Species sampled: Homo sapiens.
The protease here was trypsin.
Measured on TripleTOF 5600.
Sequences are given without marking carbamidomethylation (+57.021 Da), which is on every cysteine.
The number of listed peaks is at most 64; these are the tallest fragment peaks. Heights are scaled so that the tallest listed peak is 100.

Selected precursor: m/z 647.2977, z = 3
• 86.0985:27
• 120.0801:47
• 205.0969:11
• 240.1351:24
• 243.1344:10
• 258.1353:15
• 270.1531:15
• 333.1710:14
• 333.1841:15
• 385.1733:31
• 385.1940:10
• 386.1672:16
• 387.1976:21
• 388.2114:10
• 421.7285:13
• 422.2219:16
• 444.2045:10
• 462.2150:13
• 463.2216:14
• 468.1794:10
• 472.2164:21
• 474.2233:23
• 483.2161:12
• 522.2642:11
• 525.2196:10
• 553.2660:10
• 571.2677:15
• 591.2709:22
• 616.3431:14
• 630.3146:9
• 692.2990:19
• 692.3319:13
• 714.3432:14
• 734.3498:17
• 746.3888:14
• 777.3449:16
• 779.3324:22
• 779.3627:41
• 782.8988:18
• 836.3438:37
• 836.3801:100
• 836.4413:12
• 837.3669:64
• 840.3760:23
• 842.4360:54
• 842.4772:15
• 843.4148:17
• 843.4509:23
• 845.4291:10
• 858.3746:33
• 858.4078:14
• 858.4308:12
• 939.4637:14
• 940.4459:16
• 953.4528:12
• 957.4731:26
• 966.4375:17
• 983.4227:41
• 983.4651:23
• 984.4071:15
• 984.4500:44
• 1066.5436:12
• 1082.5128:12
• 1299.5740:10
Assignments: 333.1710 -> y3, 462.2150 -> y4, 692.2990 -> y6, 779.3324 -> y7, 836.3438 -> y8, 983.4227 -> y9, 777.3449 -> y15^2, 474.2233 -> b5, 571.2677 -> b6, 858.3746 -> b9, 444.2045 -> y4-H2O, 483.2161 -> y9-H2O^2, 240.1351 -> b3-H2O, 553.2660 -> b6-H2O, 840.3760 -> b9-H2O, 86.0985 -> L/I immonium, 120.0801 -> F immonium
Possible sequences:
1) GSLESPATDVFGSTEEGEK - 99%
PTMs: none | Calculated mass: 1938.8694 Da | Share of listed intensity explained: 29% | Cleavages seen: 10 of 18 | Protein: 26S proteasome non-ATPase regulatory subunit 12 (PSMD12, O00232) | Species: Homo sapiens | Measured neutral mass: 1938.871 Da